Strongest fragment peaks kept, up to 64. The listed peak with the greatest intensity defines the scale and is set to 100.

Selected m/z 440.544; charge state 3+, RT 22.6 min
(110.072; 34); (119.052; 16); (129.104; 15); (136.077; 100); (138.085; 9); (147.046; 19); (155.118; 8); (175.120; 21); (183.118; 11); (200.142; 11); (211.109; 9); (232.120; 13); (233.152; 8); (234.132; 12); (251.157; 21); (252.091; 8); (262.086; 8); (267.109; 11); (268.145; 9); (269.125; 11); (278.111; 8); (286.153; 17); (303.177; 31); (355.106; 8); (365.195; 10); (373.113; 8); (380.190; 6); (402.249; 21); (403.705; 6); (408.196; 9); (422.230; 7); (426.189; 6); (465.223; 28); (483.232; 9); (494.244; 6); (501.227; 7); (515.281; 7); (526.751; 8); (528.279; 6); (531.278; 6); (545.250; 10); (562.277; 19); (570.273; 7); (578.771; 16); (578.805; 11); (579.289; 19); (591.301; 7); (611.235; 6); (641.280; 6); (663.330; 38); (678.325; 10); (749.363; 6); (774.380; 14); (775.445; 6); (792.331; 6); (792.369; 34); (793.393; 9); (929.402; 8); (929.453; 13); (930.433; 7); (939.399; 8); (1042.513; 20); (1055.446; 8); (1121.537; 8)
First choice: YNIHETC[Carbamidomethyl]VQR
Match confidence: high
Modifications: carbamidomethylation on C7
Chemical formula: C55H86N18O18S
Explained intensity: 50%
Bond coverage: 9 of 9
Order not shown by the fragments: none
Fragment annotation: 110.072 imm(H), 136.077 imm(Y), 175.120 y1, 262.086 int. TC[Carbamidomethyl], 267.109 int. HE, 278.111 b2, 286.153 y2-NH3, 303.177 y2, 365.195 int. NIH, 402.249 y3, 465.223 y7++, 545.250 y4-NH3, 562.277 y4, 570.273 y9-NH3++, 578.771 y9++, 663.330 y5, 792.369 y6, 1042.513 y8

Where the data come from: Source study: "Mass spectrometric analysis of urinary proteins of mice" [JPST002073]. Species: Mus musculus. Experimental condition: material: urine. Proteins were proteolysed with trypsin. Instrument: TripleTOF 5600.